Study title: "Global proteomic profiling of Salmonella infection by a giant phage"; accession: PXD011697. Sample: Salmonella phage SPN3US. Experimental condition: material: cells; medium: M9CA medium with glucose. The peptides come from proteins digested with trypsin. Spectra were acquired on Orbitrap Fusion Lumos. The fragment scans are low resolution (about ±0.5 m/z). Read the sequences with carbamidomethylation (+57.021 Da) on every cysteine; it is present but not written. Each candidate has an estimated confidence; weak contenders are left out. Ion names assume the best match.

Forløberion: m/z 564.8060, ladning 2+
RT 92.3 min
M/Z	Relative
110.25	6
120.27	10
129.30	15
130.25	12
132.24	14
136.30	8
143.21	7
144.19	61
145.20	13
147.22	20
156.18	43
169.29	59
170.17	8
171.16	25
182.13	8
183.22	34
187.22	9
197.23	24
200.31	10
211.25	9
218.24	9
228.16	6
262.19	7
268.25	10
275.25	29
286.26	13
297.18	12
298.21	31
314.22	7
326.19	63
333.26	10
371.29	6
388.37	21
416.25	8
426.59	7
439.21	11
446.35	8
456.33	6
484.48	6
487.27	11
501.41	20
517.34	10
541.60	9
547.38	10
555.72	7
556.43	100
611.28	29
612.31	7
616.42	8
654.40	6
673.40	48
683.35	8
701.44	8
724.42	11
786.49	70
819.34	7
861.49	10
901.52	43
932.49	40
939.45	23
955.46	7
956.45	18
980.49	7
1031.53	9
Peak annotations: y1-H2O at 129.30, y1 at 147.22, a2 at 169.29, b2 at 197.23, y2 at 262.19, b3 at 268.25, y3 at 333.26, y4 at 446.35, y5 at 517.34, y7 at 701.44, y8 at 861.49, y9 at 932.49, y10 at 1031.53
Sequences that fit:
* PVACALAIADK: almost certain, 99%
Modified residues: only the fixed ones
Formula: C49H85N13O15S
Calculated monoisotopic mass: 1127.6009 Da
Explained intensity: 19%
Cleavages seen: 9 of 10
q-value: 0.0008
Measured neutral mass: 1127.597 Da
Residues whose order the peaks leave open: A5-L6